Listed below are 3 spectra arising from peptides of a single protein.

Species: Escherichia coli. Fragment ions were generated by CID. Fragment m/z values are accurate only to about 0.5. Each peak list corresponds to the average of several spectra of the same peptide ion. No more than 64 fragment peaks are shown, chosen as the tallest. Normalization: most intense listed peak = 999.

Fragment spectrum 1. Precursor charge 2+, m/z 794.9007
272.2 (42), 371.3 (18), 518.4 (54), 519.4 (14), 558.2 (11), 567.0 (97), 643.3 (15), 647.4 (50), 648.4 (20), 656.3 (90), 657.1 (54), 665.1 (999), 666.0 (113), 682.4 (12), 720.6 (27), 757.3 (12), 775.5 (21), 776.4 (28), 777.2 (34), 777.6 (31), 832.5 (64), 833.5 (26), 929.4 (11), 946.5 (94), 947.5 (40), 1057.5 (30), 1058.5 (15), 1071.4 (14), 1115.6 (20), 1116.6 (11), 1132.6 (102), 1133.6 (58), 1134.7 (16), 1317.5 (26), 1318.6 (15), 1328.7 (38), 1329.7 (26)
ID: MEPVWNGKEFVPR [confident]
Annotation:
y_2 272.2
y_3 371.3
y_4 518.4
y_4 M+1 519.4
y_9++ 567.0
b_5 643.3
y_5 647.4
y_5 M+1 648.4
y_11-H2O++ or y_11-NH3++ 656.3
y_11++ 665.1
y_12-H2O++ 720.6
y_6 775.5
y_7 832.5
y_7 M+1 833.5
y_8 946.5
y_8 M+1 947.5
y_9-NH3 1115.6
y_9-NH3 M+1 1116.6
y_9 1132.6
y_9 M+1 1133.6
y_11 1328.7
y_11 M+1 1329.7

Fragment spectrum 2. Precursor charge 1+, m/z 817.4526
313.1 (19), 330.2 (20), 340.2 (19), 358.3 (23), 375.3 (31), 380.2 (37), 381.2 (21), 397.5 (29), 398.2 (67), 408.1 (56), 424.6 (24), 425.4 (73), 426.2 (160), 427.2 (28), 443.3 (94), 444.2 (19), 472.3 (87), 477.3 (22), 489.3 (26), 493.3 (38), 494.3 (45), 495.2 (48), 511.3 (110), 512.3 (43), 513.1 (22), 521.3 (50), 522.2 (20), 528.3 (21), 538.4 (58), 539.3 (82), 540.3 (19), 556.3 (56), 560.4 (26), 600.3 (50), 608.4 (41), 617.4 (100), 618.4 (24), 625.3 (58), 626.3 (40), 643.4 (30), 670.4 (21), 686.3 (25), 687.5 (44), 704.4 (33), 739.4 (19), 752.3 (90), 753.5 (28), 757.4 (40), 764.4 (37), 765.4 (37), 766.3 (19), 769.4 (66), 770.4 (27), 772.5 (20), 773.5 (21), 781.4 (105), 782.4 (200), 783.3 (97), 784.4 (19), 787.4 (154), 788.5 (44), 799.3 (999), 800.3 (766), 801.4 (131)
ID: ISGANLSR [confident]
Annotation:
b_5 443.3
b_5 M+1 444.2
y_4-NH3 472.3
y_6 617.4
y_6 M+1 618.4
precursor-H2O 799.3

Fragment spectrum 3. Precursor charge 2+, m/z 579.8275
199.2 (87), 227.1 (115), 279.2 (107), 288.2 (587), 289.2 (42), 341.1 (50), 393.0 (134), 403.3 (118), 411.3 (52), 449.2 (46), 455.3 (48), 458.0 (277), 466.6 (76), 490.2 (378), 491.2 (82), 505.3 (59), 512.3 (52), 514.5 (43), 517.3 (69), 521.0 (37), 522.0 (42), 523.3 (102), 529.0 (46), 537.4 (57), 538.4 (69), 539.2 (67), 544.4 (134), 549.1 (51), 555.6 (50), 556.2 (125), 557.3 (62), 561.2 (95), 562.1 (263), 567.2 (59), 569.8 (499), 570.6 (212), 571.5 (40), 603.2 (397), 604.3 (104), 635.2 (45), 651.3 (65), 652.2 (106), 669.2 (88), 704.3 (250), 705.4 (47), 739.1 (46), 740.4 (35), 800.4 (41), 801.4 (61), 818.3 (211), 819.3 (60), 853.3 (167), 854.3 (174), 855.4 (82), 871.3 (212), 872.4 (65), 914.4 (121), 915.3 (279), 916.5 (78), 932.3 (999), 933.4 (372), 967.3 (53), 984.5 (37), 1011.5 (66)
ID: IINNTLSDIR [confident]
Annotation:
a_2 199.2
b_2 227.1
y_2 288.2
b_3 341.1
y_3 403.3
b_4 455.3
y_4 490.2
y_4 M+1 491.2
y_9++ 523.3
b_5 556.2
b_5 M+1 557.3
y_5 603.2
y_5 M+1 604.3
b_6-H2O 651.3
b_6-NH3 652.2
b_6 669.2
y_6 704.3
y_6 M+1 705.4
y_7-H2O 800.4
y_7-NH3 801.4
y_7 818.3
y_7 M+1 819.3
b_8-H2O 853.3
b_8-NH3 854.3
b_8-NH3 M+1 855.4
b_8 871.3
b_8 M+1 872.4
y_8-H2O 914.4
y_8-NH3 915.3
y_8 932.3
y_8 M+1 933.4
b_9 984.5

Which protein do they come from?
Dihydrolipoyllysine-residue acetyltransferase component of pyruvate dehydrogenase complex (aceF, P06959).

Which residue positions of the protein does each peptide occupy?
ISGANLSR (411-418), MEPVWNGKEFVPR (580-592), IINNTLSDIR (617-626).

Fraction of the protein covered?
They account for 31 of the protein's 630 residues (5%).